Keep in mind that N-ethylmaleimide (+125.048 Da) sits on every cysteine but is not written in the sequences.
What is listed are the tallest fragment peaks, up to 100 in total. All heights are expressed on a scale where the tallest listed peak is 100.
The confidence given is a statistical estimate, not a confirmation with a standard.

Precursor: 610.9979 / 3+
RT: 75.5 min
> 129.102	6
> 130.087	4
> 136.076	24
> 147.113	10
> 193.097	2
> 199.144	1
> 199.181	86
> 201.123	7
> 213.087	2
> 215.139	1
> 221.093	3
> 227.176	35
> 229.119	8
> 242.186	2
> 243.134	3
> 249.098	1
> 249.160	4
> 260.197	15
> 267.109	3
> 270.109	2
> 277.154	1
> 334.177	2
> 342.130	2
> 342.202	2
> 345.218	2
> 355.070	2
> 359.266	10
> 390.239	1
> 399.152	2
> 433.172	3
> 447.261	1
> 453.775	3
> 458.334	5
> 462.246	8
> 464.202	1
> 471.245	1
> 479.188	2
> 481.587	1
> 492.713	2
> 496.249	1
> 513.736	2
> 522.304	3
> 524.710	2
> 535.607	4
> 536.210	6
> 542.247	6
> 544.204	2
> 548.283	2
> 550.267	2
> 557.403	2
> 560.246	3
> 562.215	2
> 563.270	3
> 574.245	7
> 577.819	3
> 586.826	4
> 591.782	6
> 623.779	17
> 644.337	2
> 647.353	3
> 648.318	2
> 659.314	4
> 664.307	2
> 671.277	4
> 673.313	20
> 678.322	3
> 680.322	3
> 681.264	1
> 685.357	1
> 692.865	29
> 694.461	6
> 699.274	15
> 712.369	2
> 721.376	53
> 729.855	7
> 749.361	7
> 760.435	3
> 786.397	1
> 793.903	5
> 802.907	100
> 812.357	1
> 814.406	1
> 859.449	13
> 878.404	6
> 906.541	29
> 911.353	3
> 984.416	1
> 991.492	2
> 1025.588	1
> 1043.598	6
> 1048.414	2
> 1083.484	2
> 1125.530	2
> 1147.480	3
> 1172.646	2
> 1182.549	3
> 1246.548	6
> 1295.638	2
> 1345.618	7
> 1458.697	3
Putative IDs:
#1 LLYGPDEHPDHVVVIK - 0.99
Mass error: +2.3 ppm | Share of listed intensity explained: 71% | Cleavages seen: 14 of 15 | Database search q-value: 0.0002 | Source protein: Inositol-3-phosphate synthase (Inos, O97477)
Matched peaks: y1-H2O+ (129.102), y1-NH3+ (130.087), immonium Y (136.076), y1+ (147.113), YG-CO internal (193.097), VV internal (199.144), a2+ (199.181), PD internal (213.087), YG internal (221.093), b2+ (227.176), y2-H2O+ (242.186), EH-H2O internal (249.098), LY-CO internal (249.160), y2+ (260.197), EH internal (267.109), GPD internal (270.109), LY internal (277.154), LYG internal (334.177), PDE internal (342.130), y3+ (359.266), b3+ (390.239), GPDE internal (399.152), YGPD internal (433.172), b4+ (447.261), y8++ (453.775), y4+ (458.334), PDEH internal (479.188), y9++ (522.304), y14+++ (535.607), PDHVV internal (548.283), y5+ (557.403), y10-H2O++ (577.819), y10++ (586.826), y11++ (644.337), PDHVVV internal (647.353), b12-H2O++ (678.322), y12++ (692.865), y6+ (694.461), y13-H2O++ (712.369), y13++ (721.376), b14++ (786.397), y14-H2O++ (793.903), y14++ (802.907), y15++ (859.449), y8+ (906.541), y9-H2O+ (1025.588), y9+ (1043.598), y10+ (1172.646)

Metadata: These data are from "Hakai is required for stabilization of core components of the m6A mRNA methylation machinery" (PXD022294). Sample origin: Drosophila melanogaster. Peptides were generated by digestion with trypsin. The instrument was Q Exactive Plus, and the fragmentation method was HCD.